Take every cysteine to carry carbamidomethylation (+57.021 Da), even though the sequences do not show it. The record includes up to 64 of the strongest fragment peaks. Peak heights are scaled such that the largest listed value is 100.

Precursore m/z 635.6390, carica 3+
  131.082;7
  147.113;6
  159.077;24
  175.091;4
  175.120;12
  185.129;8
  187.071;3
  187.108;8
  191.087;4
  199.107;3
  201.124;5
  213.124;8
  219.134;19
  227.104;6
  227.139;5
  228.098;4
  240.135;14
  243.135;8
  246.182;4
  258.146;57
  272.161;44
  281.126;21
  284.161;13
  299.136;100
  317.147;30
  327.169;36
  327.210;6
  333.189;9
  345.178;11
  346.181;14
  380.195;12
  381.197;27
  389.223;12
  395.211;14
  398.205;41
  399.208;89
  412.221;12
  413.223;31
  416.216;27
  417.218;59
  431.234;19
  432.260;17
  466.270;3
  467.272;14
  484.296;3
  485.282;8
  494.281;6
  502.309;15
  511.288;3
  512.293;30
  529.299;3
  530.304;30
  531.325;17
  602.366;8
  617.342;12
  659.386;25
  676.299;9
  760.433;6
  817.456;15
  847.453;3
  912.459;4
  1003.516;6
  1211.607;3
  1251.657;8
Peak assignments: 175.091 a2 | 175.120 y1 | 333.189 y3 | 432.260 y4 | 531.325 y5 | 602.366 y6 | 659.386 y7 | 676.299 b6 | 760.433 y8 | 817.456 y9 | 1003.516 y11 | 1211.607 y13-H2O
Possible peptides:
#1 AMKDETPEGEGTGAVVTGR, probability 0.90
Modifications: none
Chemical formula: C77H129N23O31S
Share of listed intensity explained: 12%
Backbone bonds with an ion: 10 of 18
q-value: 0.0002

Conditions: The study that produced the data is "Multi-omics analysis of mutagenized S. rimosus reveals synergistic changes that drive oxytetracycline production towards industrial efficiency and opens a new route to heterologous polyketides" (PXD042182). Biological source: Streptomyces rimosus subsp. rimosus. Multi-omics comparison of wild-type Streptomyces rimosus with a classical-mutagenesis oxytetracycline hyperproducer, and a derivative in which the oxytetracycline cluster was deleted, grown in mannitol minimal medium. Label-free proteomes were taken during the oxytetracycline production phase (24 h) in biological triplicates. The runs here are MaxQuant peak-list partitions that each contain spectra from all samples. Sample details: material: cells. Protein cleavage by trypsin. Recorded on Q Exactive HF. Charge deconvolution was applied to those fragments whose charge was readable.